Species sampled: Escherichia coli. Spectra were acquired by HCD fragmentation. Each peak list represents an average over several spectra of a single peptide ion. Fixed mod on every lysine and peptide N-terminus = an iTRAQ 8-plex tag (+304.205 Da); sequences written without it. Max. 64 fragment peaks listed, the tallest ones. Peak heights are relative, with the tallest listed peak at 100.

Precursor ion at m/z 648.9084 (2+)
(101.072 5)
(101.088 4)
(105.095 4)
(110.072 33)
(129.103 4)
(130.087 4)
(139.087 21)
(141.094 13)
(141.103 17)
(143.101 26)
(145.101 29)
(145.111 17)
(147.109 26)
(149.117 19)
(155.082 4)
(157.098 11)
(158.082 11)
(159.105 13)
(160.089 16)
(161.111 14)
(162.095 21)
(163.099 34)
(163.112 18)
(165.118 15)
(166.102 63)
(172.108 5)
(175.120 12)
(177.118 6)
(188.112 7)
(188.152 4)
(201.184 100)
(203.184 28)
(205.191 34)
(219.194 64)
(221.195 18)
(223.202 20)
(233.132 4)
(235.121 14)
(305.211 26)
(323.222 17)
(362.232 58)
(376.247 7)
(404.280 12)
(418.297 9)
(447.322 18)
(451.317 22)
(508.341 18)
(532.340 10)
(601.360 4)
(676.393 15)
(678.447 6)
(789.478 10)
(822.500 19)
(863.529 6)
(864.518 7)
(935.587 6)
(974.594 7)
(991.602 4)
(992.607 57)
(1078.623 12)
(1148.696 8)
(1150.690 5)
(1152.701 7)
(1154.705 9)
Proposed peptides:
  GIGSGLGK 99%
PTMs: only the fixed ones
Elemental formula: C43[13C]14H101N15[15N]2O16
Calculated mass: 1295.8023 Da
Explained intensity: 19%
Backbone bonds with an ion: 7 of 7
Source protein: Large ribosomal subunit protein uL15 (rplO, P02413)
Position in protein: 22-29
Species: Escherichia coli
Explained peaks: 305.211 (tag ion), 362.232 (b1), 447.322 (a2), 451.317 (y1), 508.341 (y2), 532.340 (b3), 601.360 (b4-H2O), 676.393 (b5), 678.447 (y4), 789.478 (b6), 822.500 (y6), 935.587 (y7)